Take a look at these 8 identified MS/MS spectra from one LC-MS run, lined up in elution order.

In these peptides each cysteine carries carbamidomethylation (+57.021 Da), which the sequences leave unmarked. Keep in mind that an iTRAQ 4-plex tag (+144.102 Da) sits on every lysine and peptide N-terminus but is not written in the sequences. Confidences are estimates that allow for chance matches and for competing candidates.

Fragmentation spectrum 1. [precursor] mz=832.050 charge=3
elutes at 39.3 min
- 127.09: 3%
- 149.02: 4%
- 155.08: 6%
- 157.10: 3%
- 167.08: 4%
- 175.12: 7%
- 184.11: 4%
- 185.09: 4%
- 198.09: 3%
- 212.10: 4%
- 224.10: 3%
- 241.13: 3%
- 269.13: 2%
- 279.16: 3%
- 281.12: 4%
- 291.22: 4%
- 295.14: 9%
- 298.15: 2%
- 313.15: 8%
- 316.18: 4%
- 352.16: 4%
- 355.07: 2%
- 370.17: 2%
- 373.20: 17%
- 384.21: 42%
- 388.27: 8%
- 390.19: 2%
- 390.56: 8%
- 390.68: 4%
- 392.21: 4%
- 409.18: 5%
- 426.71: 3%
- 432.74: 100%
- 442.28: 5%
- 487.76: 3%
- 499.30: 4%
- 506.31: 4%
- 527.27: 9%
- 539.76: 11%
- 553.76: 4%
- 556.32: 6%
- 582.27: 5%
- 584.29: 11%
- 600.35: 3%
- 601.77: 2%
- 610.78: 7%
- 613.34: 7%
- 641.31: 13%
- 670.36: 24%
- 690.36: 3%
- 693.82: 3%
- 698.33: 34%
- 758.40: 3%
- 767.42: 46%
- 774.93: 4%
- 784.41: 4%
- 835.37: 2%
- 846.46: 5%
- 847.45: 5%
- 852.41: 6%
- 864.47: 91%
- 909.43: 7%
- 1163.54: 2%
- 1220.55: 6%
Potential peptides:
  GGGGPGGGGPGGGS[Phospho]AGGPSQPPGGGGPGIR - 99%
Calculated monoisotopic mass: 2493.1268 Da
Precursor neutral mass: 2493.128 Da
Order not shown by the fragments: G1-G3, P5-G6, P10-G11, G13-Q20, P27-I29
Matched peaks:
- 127.09: 3% <internal GP-CO>
- 149.02: 4% <?>
- 155.08: 6% <internal GP>
- 157.10: 3% <internal PS-CO>
- 167.08: 4% <internal PS-H2O>
- 175.12: 7% <y1>
- 184.11: 4% <?>
- 185.09: 4% <internal PS>
- 198.09: 3% <?>
- 212.10: 4% <internal GGP>
- 224.10: 3% <?>
- 241.13: 3% <?>
- 269.13: 2% <internal GGGP>
- 279.16: 3% <?>
- 281.12: 4% <?>
- 291.22: 4% <?>
- 295.14: 9% <internal PSQ-H2O>
- 298.15: 2% <?>
- 313.15: 8% <internal PSQ>
- 316.18: 4% <b3>
- 352.16: 4% <?>
- 355.07: 2% <?>
- 370.17: 2% <internal GPSQ>
- 373.20: 17% <b4>
- 384.21: 42% <y9(2+)>
- 388.27: 8% <?>
- 390.19: 2% <?>
- 390.56: 8% <?>
- 390.68: 4% <?>
- 392.21: 4% <?>
- 409.18: 5% <?>
- 426.71: 3% <?>
- 432.74: 100% <y10(2+)>
- 442.28: 5% <y4>
- 487.76: 3% <?>
- 499.30: 4% <y5>
- 506.31: 4% <?>
- 527.27: 9% <b6>
- 539.76: 11% <?>
- 553.76: 4% <?>
- 556.32: 6% <y6>
- 582.27: 5% <?>
- 584.29: 11% <b7>
- 600.35: 3% <?>
- 601.77: 2% <?>
- 610.78: 7% <?>
- 613.34: 7% <y7>
- 641.31: 13% <b8>
- 670.36: 24% <y8>
- 690.36: 3% <?>
- 693.82: 3% <?>
- 698.33: 34% <b9>
- 758.40: 3% <?>
- 767.42: 46% <y9>
- 774.93: 4% <?>
- 784.41: 4% <?>
- 835.37: 2% <?>
- 846.46: 5% <?>
- 847.45: 5% <?>
- 852.41: 6% <b11>
- 864.47: 91% <y10>
- 909.43: 7% <b12>
- 1163.54: 2% <b16-H3PO4>
- 1220.55: 6% <b17-H3PO4>

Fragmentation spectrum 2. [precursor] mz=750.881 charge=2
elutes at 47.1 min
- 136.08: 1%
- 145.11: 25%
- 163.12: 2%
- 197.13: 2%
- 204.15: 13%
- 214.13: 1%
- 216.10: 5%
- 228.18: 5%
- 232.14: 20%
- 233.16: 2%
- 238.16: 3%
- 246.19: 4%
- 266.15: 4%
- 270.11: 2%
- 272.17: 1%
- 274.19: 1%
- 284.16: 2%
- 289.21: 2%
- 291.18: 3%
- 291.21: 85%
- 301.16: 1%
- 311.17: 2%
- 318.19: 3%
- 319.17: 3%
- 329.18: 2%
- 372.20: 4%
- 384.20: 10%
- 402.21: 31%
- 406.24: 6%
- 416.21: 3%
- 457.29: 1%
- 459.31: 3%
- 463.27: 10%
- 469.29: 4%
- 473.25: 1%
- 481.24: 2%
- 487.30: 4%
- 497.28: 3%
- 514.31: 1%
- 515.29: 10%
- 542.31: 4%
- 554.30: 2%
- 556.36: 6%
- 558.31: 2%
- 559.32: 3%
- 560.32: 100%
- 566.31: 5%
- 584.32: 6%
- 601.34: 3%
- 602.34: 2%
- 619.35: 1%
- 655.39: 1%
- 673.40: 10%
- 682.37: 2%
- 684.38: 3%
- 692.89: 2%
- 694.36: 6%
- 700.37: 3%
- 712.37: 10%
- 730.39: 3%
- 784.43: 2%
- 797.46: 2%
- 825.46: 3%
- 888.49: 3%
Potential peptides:
  SST[Phospho]LSQLPGDK - 95%
Calculated monoisotopic mass: 1499.7476 Da
Precursor neutral mass: 1499.747 Da
Order not shown by the fragments: T3-L4, S5-Q6
Matched peaks:
- 136.08: 1% <?>
- 145.11: 25% <cleaved tag>
- 163.12: 2% <?>
- 197.13: 2% <?>
- 204.15: 13% <a1>
- 214.13: 1% <?>
- 216.10: 5% <internal SQ>
- 228.18: 5% <?>
- 232.14: 20% <b1>
- 233.16: 2% <?>
- 238.16: 3% <?>
- 246.19: 4% <?>
- 266.15: 4% <?>
- 270.11: 2% <internal PGD>
- 272.17: 1% <?>
- 274.19: 1% <y1-NH3>
- 284.16: 2% <?>
- 289.21: 2% <?>
- 291.18: 3% <a2>
- 291.21: 85% <y1>
- 301.16: 1% <b2-H2O>
- 311.17: 2% <internal LSQ-H2O>
- 318.19: 3% <?>
- 319.17: 3% <b2>
- 329.18: 2% <internal LSQ>
- 372.20: 4% <?>
- 384.20: 10% <?>
- 402.21: 31% <b3-H3PO4>
- 406.24: 6% <y2>
- 416.21: 3% <?>
- 457.29: 1% <?>
- 459.31: 3% <?>
- 463.27: 10% <y3>
- 469.29: 4% <?>
- 473.25: 1% <?>
- 481.24: 2% <?>
- 487.30: 4% <?>
- 497.28: 3% <?>
- 514.31: 1% <?>
- 515.29: 10% <b4-H3PO4>
- 542.31: 4% <y4-H2O>
- 554.30: 2% <?>
- 556.36: 6% <?>
- 558.31: 2% <?>
- 559.32: 3% <?>
- 560.32: 100% <y4>
- 566.31: 5% <?>
- 584.32: 6% <?>
- 601.34: 3% <?>
- 602.34: 2% <?>
- 619.35: 1% <?>
- 655.39: 1% <y5-H2O>
- 673.40: 10% <y5>
- 682.37: 2% <?>
- 684.38: 3% <?>
- 692.89: 2% <?>
- 694.36: 6% <?>
- 700.37: 3% <?>
- 712.37: 10% <?>
- 730.39: 3% <b6-H3PO4>
- 784.43: 2% <y6-NH3>
- 797.46: 2% <?>
- 825.46: 3% <?>
- 888.49: 3% <y7>

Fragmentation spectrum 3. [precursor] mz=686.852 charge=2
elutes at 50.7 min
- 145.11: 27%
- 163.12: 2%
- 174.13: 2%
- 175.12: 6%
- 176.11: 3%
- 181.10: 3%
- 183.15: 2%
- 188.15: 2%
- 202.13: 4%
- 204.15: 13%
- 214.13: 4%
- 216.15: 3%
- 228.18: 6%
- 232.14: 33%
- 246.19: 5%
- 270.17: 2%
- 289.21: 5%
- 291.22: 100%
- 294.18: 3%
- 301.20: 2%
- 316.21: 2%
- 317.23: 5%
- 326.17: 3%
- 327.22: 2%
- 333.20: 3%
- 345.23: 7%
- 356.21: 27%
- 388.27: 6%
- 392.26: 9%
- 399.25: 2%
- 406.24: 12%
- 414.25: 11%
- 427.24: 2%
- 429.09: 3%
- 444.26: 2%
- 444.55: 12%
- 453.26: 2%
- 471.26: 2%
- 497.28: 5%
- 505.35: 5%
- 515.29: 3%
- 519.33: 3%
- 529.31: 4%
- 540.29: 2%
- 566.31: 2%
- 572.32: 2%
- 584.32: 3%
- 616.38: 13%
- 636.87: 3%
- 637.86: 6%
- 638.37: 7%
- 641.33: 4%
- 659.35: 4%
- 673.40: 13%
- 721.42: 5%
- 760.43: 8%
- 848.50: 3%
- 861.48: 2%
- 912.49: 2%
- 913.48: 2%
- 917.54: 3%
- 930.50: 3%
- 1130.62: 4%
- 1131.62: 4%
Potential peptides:
  SIS[Phospho]TSGPLDK - 98%
Calculated monoisotopic mass: 1371.6890 Da
Precursor neutral mass: 1371.689 Da
Order not shown by the fragments: none
Matched peaks:
- 145.11: 27% <cleaved tag>
- 163.12: 2% <?>
- 174.13: 2% <?>
- 175.12: 6% <?>
- 176.11: 3% <?>
- 181.10: 3% <?>
- 183.15: 2% <?>
- 188.15: 2% <?>
- 202.13: 4% <?>
- 204.15: 13% <a1>
- 214.13: 4% <?>
- 216.15: 3% <?>
- 228.18: 6% <?>
- 232.14: 33% <b1>
- 246.19: 5% <?>
- 270.17: 2% <?>
- 289.21: 5% <?>
- 291.22: 100% <y1>
- 294.18: 3% <?>
- 301.20: 2% <?>
- 316.21: 2% <?>
- 317.23: 5% <a2>
- 326.17: 3% <internal PLD>
- 327.22: 2% <b2-H2O>
- 333.20: 3% <?>
- 345.23: 7% <b2>
- 356.21: 27% <?>
- 388.27: 6% <?>
- 392.26: 9% <?>
- 399.25: 2% <?>
- 406.24: 12% <y2>
- 414.25: 11% <b3-H3PO4>
- 427.24: 2% <?>
- 429.09: 3% <?>
- 444.26: 2% <?>
- 444.55: 12% <?>
- 453.26: 2% <?>
- 471.26: 2% <?>
- 497.28: 5% <?>
- 505.35: 5% <?>
- 515.29: 3% <b4-H3PO4>
- 519.33: 3% <y3>
- 529.31: 4% <?>
- 540.29: 2% <?>
- 566.31: 2% <?>
- 572.32: 2% <?>
- 584.32: 3% <?>
- 616.38: 13% <y4>
- 636.87: 3% <?>
- 637.86: 6% <precursor-H3PO4(2+)>
- 638.37: 7% <precursor-H3PO4(2+) 13C>
- 641.33: 4% <?>
- 659.35: 4% <b6-H3PO4>
- 673.40: 13% <y5>
- 721.42: 5% <?>
- 760.43: 8% <y6>
- 848.50: 3% <?>
- 861.48: 2% <y7>
- 912.49: 2% <?>
- 913.48: 2% <?>
- 917.54: 3% <?>
- 930.50: 3% <y8-H3PO4>
- 1130.62: 4% <?>
- 1131.62: 4% <?>

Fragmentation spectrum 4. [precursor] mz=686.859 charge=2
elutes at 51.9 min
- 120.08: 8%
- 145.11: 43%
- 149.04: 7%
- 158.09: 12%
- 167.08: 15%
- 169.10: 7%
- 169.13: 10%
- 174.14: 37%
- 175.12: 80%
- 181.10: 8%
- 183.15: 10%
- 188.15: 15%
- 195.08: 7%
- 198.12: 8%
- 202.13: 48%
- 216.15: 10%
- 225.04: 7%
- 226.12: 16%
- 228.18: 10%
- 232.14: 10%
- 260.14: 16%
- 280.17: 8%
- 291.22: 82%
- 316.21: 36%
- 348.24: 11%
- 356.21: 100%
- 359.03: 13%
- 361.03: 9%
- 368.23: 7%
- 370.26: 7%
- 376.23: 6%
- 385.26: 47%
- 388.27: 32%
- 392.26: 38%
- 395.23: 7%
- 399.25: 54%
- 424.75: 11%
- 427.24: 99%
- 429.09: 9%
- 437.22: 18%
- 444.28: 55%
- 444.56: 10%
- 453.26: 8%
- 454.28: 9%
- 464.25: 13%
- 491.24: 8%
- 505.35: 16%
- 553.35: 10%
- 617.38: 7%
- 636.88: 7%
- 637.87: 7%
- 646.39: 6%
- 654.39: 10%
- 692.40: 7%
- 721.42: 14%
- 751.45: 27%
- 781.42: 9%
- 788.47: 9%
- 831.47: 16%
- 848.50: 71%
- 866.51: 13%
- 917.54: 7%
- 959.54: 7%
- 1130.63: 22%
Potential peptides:
  GPQPPTVS[Phospho]PIR - 98%
Calculated monoisotopic mass: 1371.7034 Da
Precursor neutral mass: 1371.703 Da
Order not shown by the fragments: P2-Q3, P4-S8, P9-I10
Matched peaks:
- 120.08: 8% <?>
- 145.11: 43% <cleaved tag>
- 149.04: 7% <?>
- 158.09: 12% <y1-NH3>
- 167.08: 15% <?>
- 169.10: 7% <?>
- 169.13: 10% <?>
- 174.14: 37% <a1>
- 175.12: 80% <y1>
- 181.10: 8% <?>
- 183.15: 10% <?>
- 188.15: 15% <?>
- 195.08: 7% <?>
- 198.12: 8% <?>
- 202.13: 48% <b1>
- 216.15: 10% <?>
- 225.04: 7% <?>
- 226.12: 16% <?>
- 228.18: 10% <?>
- 232.14: 10% <?>
- 260.14: 16% <?>
- 280.17: 8% <?>
- 291.22: 82% <?>
- 316.21: 36% <?>
- 348.24: 11% <?>
- 356.21: 100% <?>
- 359.03: 13% <?>
- 361.03: 9% <?>
- 368.23: 7% <y3-NH3>
- 370.26: 7% <?>
- 376.23: 6% <y7-H3PO4(2+)>
- 385.26: 47% <y3>
- 388.27: 32% <?>
- 392.26: 38% <?>
- 395.23: 7% <internal PPTV>
- 399.25: 54% <a3>
- 424.75: 11% <y8-H3PO4(2+)>
- 427.24: 99% <b3>
- 429.09: 9% <?>
- 437.22: 18% <?>
- 444.28: 55% <?>
- 444.56: 10% <?>
- 453.26: 8% <?>
- 454.28: 9% <y4-H3PO4>
- 464.25: 13% <?>
- 491.24: 8% <?>
- 505.35: 16% <?>
- 553.35: 10% <y5-H3PO4>
- 617.38: 7% <?>
- 636.88: 7% <?>
- 637.87: 7% <precursor-H3PO4(2+)>
- 646.39: 6% <?>
- 654.39: 10% <y6-H3PO4>
- 692.40: 7% <?>
- 721.42: 14% <?>
- 751.45: 27% <y7-H3PO4>
- 781.42: 9% <?>
- 788.47: 9% <?>
- 831.47: 16% <?>
- 848.50: 71% <y8-H3PO4>
- 866.51: 13% <?>
- 917.54: 7% <?>
- 959.54: 7% <?>
- 1130.63: 22% <?>

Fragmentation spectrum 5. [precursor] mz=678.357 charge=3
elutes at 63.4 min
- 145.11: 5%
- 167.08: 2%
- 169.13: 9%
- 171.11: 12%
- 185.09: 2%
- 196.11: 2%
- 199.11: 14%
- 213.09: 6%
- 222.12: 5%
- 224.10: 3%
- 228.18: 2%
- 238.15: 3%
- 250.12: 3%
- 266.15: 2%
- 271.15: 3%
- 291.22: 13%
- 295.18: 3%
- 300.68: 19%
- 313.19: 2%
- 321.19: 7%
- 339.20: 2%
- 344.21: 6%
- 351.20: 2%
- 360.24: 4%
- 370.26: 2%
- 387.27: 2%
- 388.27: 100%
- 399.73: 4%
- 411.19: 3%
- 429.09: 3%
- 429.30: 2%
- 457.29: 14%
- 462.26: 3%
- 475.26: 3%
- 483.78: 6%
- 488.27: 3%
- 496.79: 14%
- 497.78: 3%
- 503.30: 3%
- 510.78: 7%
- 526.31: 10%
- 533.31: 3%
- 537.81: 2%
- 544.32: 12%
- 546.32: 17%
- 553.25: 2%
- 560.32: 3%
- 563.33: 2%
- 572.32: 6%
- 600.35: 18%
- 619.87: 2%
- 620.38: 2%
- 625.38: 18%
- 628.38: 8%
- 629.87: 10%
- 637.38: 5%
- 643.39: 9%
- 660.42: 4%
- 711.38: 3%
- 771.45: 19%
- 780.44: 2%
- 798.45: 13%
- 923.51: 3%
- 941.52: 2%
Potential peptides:
  AQLSVQTS[Phospho]PVPTPDPK - 85%
  AQLSVQT[Phospho]SPVPTPDPK - 15%
Too few site-determining ions to place the modification firmly.
Calculated monoisotopic mass: 2032.0486 Da
Precursor neutral mass: 2032.049 Da
Order not shown by the fragments: A1-Q2, T7-V10
Matched peaks (best match):
- 145.11: 5% <cleaved tag>
- 167.08: 2% <?>
- 169.13: 9% <?>
- 171.11: 12% <internal PT-CO>
- 185.09: 2% <internal PD-CO>
- 196.11: 2% <?>
- 199.11: 14% <internal PT>
- 213.09: 6% <internal PD>
- 222.12: 5% <?>
- 224.10: 3% <?>
- 228.18: 2% <?>
- 238.15: 3% <?>
- 250.12: 3% <?>
- 266.15: 2% <?>
- 271.15: 3% <?>
- 291.22: 13% <y1>
- 295.18: 3% <?>
- 300.68: 19% <y4(2+)>
- 313.19: 2% <?>
- 321.19: 7% <?>
- 339.20: 2% <?>
- 344.21: 6% <b2>
- 351.20: 2% <y5(2+)>
- 360.24: 4% <?>
- 370.26: 2% <y2-H2O>
- 387.27: 2% <?>
- 388.27: 100% <y2>
- 399.73: 4% <y6(2+)>
- 411.19: 3% <internal PTPD>
- 429.09: 3% <?>
- 429.30: 2% <a3>
- 457.29: 14% <b3>
- 462.26: 3% <?>
- 475.26: 3% <?>
- 483.78: 6% <?>
- 488.27: 3% <?>
- 496.79: 14% <?>
- 497.78: 3% <?>
- 503.30: 3% <y3>
- 510.78: 7% <?>
- 526.31: 10% <b4-H2O>
- 533.31: 3% <?>
- 537.81: 2% <?>
- 544.32: 12% <b4>
- 546.32: 17% <?>
- 553.25: 2% <?>
- 560.32: 3% <?>
- 563.33: 2% <?>
- 572.32: 6% <?>
- 600.35: 18% <y4>
- 619.87: 2% <?>
- 620.38: 2% <?>
- 625.38: 18% <b5-H2O>
- 628.38: 8% <?>
- 629.87: 10% <?>
- 637.38: 5% <?>
- 643.39: 9% <b5>
- 660.42: 4% <?>
- 711.38: 3% <?>
- 771.45: 19% <b6>
- 780.44: 2% <y6-H2O>
- 798.45: 13% <y6>
- 923.51: 3% <?>
- 941.52: 2% <b8-H3PO4>

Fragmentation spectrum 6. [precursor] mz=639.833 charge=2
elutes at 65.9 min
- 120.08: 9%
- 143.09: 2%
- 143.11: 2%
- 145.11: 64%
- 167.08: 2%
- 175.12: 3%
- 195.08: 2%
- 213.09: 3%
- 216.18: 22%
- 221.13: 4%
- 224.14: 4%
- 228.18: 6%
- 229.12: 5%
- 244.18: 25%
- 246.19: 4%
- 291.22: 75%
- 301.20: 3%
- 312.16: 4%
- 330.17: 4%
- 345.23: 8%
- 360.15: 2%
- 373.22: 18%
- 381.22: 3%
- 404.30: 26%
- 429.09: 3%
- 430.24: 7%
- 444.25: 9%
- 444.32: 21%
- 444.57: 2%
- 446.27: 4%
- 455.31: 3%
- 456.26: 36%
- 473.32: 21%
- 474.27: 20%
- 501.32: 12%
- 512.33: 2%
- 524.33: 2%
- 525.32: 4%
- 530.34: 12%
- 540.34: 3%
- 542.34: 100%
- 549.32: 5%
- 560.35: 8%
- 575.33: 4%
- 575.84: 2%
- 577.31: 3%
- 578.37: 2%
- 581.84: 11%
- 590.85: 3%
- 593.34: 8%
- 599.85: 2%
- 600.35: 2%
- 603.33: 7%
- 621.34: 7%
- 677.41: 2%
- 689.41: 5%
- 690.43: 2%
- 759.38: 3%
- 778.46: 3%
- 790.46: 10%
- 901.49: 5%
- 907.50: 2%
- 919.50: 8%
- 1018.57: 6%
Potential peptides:
  VETFSS[Phospho]LK - 90%
  VETFS[Phospho]SLK - 5%
Too few site-determining ions to place the modification firmly.
Calculated monoisotopic mass: 1277.6512 Da
Precursor neutral mass: 1277.651 Da
Order not shown by the fragments: S5-S6
Matched peaks (best match):
- 120.08: 9% <F immonium>
- 143.09: 2% <?>
- 143.11: 2% <?>
- 145.11: 64% <cleaved tag>
- 167.08: 2% <?>
- 175.12: 3% <?>
- 195.08: 2% <?>
- 213.09: 3% <?>
- 216.18: 22% <a1>
- 221.13: 4% <?>
- 224.14: 4% <?>
- 228.18: 6% <?>
- 229.12: 5% <?>
- 244.18: 25% <b1>
- 246.19: 4% <?>
- 291.22: 75% <y1>
- 301.20: 3% <?>
- 312.16: 4% <?>
- 330.17: 4% <?>
- 345.23: 8% <a2>
- 360.15: 2% <?>
- 373.22: 18% <b2>
- 381.22: 3% <?>
- 404.30: 26% <y2>
- 429.09: 3% <?>
- 430.24: 7% <?>
- 444.25: 9% <?>
- 444.32: 21% <?>
- 444.57: 2% <?>
- 446.27: 4% <a3>
- 455.31: 3% <?>
- 456.26: 36% <b3-H2O>
- 473.32: 21% <y3-H3PO4>
- 474.27: 20% <b3>
- 501.32: 12% <?>
- 512.33: 2% <?>
- 524.33: 2% <?>
- 525.32: 4% <?>
- 530.34: 12% <?>
- 540.34: 3% <?>
- 542.34: 100% <?>
- 549.32: 5% <?>
- 560.35: 8% <y4-H3PO4>
- 575.33: 4% <?>
- 575.84: 2% <?>
- 577.31: 3% <?>
- 578.37: 2% <?>
- 581.84: 11% <?>
- 590.85: 3% <precursor-H3PO4(2+)>
- 593.34: 8% <a4>
- 599.85: 2% <?>
- 600.35: 2% <?>
- 603.33: 7% <b4-H2O>
- 621.34: 7% <b4>
- 677.41: 2% <?>
- 689.41: 5% <?>
- 690.43: 2% <?>
- 759.38: 3% <?>
- 778.46: 3% <?>
- 790.46: 10% <?>
- 901.49: 5% <?>
- 907.50: 2% <?>
- 919.50: 8% <?>
- 1018.57: 6% <?>

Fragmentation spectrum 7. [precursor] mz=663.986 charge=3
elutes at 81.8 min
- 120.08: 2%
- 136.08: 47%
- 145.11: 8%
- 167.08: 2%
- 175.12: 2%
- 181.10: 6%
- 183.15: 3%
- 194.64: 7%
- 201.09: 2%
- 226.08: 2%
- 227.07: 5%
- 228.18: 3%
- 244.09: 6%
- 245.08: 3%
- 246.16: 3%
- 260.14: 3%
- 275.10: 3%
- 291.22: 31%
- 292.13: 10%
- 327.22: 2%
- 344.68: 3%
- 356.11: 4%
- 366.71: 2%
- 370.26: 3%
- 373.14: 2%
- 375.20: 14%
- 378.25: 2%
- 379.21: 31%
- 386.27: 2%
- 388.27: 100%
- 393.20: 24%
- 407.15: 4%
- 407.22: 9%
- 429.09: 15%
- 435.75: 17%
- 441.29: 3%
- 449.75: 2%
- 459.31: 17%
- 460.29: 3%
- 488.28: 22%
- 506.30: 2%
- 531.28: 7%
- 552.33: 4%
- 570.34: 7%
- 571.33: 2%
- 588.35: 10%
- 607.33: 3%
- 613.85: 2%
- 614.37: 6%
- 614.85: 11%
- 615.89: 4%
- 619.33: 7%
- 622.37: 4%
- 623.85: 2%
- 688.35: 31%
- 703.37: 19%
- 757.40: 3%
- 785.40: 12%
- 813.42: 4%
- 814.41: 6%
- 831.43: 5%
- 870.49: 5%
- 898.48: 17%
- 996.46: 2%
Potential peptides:
  TEIMS[Phospho]PLYQDEAPK - 99%
Calculated monoisotopic mass: 1988.9410 Da
Precursor neutral mass: 1988.936 Da
Order not shown by the fragments: S5-L7
Matched peaks:
- 120.08: 2% <?>
- 136.08: 47% <Y immonium>
- 145.11: 8% <cleaved tag>
- 167.08: 2% <?>
- 175.12: 2% <?>
- 181.10: 6% <?>
- 183.15: 3% <?>
- 194.64: 7% <y2(2+)>
- 201.09: 2% <internal EA>
- 226.08: 2% <?>
- 227.07: 5% <internal DE-H2O>
- 228.18: 3% <?>
- 244.09: 6% <internal QD>
- 245.08: 3% <internal DE>
- 246.16: 3% <b1>
- 260.14: 3% <?>
- 275.10: 3% <?>
- 291.22: 31% <y1>
- 292.13: 10% <internal YQ>
- 327.22: 2% <?>
- 344.68: 3% <?>
- 356.11: 4% <?>
- 366.71: 2% <?>
- 370.26: 3% <y2-H2O>
- 373.14: 2% <internal QDE>
- 375.20: 14% <b2>
- 378.25: 2% <?>
- 379.21: 31% <?>
- 386.27: 2% <?>
- 388.27: 100% <y2>
- 393.20: 24% <?>
- 407.15: 4% <internal YQD>
- 407.22: 9% <y6-H2O(2+)>
- 429.09: 15% <?>
- 435.75: 17% <?>
- 441.29: 3% <y3-H2O>
- 449.75: 2% <?>
- 459.31: 17% <y3>
- 460.29: 3% <a3>
- 488.28: 22% <b3>
- 506.30: 2% <?>
- 531.28: 7% <?>
- 552.33: 4% <?>
- 570.34: 7% <y4-H2O>
- 571.33: 2% <?>
- 588.35: 10% <y4>
- 607.33: 3% <?>
- 613.85: 2% <?>
- 614.37: 6% <?>
- 614.85: 11% <?>
- 615.89: 4% <?>
- 619.33: 7% <b4>
- 622.37: 4% <?>
- 623.85: 2% <?>
- 688.35: 31% <b5-H3PO4>
- 703.37: 19% <y5>
- 757.40: 3% <?>
- 785.40: 12% <b6-H3PO4>
- 813.42: 4% <y6-H2O>
- 814.41: 6% <y6-NH3>
- 831.43: 5% <y6>
- 870.49: 5% <?>
- 898.48: 17% <b7-H3PO4>
- 996.46: 2% <b7>

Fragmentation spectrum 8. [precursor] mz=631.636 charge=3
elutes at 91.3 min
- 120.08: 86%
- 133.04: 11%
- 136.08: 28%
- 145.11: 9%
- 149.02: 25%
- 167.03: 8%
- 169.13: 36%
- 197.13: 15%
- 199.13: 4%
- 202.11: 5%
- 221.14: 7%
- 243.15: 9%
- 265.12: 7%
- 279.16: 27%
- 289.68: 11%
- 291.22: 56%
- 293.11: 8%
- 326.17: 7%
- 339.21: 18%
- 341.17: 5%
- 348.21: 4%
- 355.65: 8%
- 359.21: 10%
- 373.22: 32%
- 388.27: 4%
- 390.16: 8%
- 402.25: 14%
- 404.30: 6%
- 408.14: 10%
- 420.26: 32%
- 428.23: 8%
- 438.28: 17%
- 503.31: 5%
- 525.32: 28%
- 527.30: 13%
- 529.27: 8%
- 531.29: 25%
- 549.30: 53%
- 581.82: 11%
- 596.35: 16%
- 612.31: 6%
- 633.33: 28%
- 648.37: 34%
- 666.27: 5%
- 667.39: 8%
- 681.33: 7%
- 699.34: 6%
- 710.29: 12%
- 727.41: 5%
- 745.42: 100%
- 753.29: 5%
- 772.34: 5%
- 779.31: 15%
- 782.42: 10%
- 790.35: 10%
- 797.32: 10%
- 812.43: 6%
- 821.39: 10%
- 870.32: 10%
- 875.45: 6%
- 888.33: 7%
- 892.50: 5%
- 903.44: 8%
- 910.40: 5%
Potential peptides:
  VDS[Phospho]TTCLFPVEEK - 85%
  VDST[Phospho]TCLFPVEEK - 10%
Too few site-determining ions to place the modification firmly.
Calculated monoisotopic mass: 1891.8882 Da
Precursor neutral mass: 1891.886 Da
Order not shown by the fragments: V1-D2, S3-C6
Matched peaks (best match):
- 120.08: 86% <F immonium>
- 133.04: 11% <C(cam) immonium>
- 136.08: 28% <?>
- 145.11: 9% <cleaved tag>
- 149.02: 25% <?>
- 167.03: 8% <?>
- 169.13: 36% <internal PV-CO>
- 197.13: 15% <internal PV>
- 199.13: 4% <?>
- 202.11: 5% <?>
- 221.14: 7% <?>
- 243.15: 9% <?>
- 265.12: 7% <?>
- 279.16: 27% <?>
- 289.68: 11% <?>
- 291.22: 56% <y1>
- 293.11: 8% <?>
- 326.17: 7% <internal PVE>
- 339.21: 18% <?>
- 341.17: 5% <?>
- 348.21: 4% <?>
- 355.65: 8% <?>
- 359.21: 10% <b2>
- 373.22: 32% <y5(2+)>
- 388.27: 4% <?>
- 390.16: 8% <?>
- 402.25: 14% <y2-H2O>
- 404.30: 6% <?>
- 408.14: 10% <?>
- 420.26: 32% <y2>
- 428.23: 8% <b3-H3PO4>
- 438.28: 17% <?>
- 503.31: 5% <?>
- 525.32: 28% <?>
- 527.30: 13% <?>
- 529.27: 8% <b4-H3PO4>
- 531.29: 25% <y3-H2O>
- 549.30: 53% <y3>
- 581.82: 11% <?>
- 596.35: 16% <?>
- 612.31: 6% <?>
- 633.33: 28% <?>
- 648.37: 34% <y4>
- 666.27: 5% <?>
- 667.39: 8% <?>
- 681.33: 7% <?>
- 699.34: 6% <?>
- 710.29: 12% <b5-H2O>
- 727.41: 5% <y5-H2O>
- 745.42: 100% <y5>
- 753.29: 5% <?>
- 772.34: 5% <?>
- 779.31: 15% <?>
- 782.42: 10% <?>
- 790.35: 10% <b6-H3PO4>
- 797.32: 10% <?>
- 812.43: 6% <?>
- 821.39: 10% <?>
- 870.32: 10% <b6-H2O>
- 875.45: 6% <?>
- 888.33: 7% <b6>
- 892.50: 5% <y6>
- 903.44: 8% <b7-H3PO4>
- 910.40: 5% <?>

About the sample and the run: Sampled organism(s): Homo sapiens. Conditions of this sample: strain: HCT116; material: cells; extract: IMAC phosphopeptide enrichment; itraq mix: metastatic clone (116, 117) and non-metastatic parent clone (114, 115). The digest was prepared with trypsin. The measurements were made on LTQ Orbitrap Velos.